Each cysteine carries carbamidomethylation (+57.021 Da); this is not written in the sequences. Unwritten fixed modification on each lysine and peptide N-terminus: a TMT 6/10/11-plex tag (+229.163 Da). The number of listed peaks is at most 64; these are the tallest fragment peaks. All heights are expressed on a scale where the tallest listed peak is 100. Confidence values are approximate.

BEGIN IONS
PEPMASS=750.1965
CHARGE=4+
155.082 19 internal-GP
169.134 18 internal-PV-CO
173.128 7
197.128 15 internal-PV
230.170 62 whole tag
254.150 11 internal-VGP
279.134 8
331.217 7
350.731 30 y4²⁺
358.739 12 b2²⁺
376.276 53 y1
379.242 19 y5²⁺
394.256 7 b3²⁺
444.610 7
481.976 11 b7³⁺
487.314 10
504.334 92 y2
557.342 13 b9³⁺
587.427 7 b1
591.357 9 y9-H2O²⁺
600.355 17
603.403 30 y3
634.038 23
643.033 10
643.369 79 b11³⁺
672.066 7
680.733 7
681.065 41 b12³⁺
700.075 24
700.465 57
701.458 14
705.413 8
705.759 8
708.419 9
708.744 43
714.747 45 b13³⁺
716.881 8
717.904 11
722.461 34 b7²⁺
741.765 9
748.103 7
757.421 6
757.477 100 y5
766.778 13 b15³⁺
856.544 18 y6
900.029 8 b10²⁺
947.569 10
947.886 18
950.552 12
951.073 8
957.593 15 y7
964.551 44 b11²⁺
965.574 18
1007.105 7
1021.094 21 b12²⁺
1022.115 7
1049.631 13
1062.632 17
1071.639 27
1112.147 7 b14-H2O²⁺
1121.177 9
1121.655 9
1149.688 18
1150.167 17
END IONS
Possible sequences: {"KEAGELKPEEEITVGPVQK": "99%"}
PTMs: only the fixed ones
Mass error: -0.0 ppm
Cleavages seen: 14 of 18
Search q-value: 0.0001
Taxon: Rattus norvegicus
Neutral mass: 2996.757 Da
Order not fixed by the main ion series: G4-K7, P8-E9

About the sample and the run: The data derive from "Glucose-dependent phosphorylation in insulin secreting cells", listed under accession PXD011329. Sample source (organism): Rattus norvegicus. Conditions of this sample: strain: INS-1E; material: cell lysate; medium: Krebs-Ringer bicarbonate HEPES buffer; multiplexed conditions: high glucose 16.7 mM and low glucose 2.5 mM at 5, 30 and 60 min. Proteins were cut into peptides with trypsin. MS instrument: LTQ Orbitrap Elite.